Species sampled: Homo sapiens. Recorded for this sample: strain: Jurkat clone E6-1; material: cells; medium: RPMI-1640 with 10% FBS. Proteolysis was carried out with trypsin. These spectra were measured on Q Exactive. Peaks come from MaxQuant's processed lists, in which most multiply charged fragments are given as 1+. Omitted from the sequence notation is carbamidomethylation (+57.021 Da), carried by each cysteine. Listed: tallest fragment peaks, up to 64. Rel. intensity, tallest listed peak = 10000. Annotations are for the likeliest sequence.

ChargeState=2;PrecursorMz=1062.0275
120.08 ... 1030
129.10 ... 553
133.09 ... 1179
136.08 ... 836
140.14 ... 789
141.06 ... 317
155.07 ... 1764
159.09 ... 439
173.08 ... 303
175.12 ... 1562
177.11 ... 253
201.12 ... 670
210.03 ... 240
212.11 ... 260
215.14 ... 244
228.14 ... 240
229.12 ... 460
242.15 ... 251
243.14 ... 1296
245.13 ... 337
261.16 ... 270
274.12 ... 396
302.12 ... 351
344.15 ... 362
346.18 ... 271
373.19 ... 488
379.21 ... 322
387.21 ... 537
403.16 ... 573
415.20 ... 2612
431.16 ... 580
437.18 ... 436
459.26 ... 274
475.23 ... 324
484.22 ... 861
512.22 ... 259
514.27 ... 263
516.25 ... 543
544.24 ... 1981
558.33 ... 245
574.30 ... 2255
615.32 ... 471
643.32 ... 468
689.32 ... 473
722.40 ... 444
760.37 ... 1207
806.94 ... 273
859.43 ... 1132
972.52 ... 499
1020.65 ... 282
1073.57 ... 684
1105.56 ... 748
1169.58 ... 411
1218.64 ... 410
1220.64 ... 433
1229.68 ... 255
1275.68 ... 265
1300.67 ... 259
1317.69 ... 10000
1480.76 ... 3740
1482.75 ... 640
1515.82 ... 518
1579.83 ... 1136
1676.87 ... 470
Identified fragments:
175.12	y1 +R
475.23	y4 +NAD
574.30	y5 +V
689.32	y6 +D
760.37	y7 +A
859.43	y8 +V
972.52	y9 +L
1073.57	y10 +T
1220.64	y11 +F
1317.69	y12 +P
1480.76	y13 +Y
1579.83	y14 +V
302.12	b3 +N(-17.03)GF
415.20	b4 +L
544.24	b5 +E
643.32	b6 +V
1300.67	y12-NH3
274.12	a3
387.21	a4
516.25	a5
615.32	a6
201.12	internal EV-CO
215.14	internal TL
229.12	internal EV
243.14	internal LE
245.13	internal PF
261.16	internal FL
346.18	internal PFT
459.26	internal PFTL
558.33	internal PFTLV
120.08	imm. F
136.08	imm. Y
Candidate: N(-17.03)GFLEVYPFTLVADVNADR
How sure: 70%
Could also be: none in contention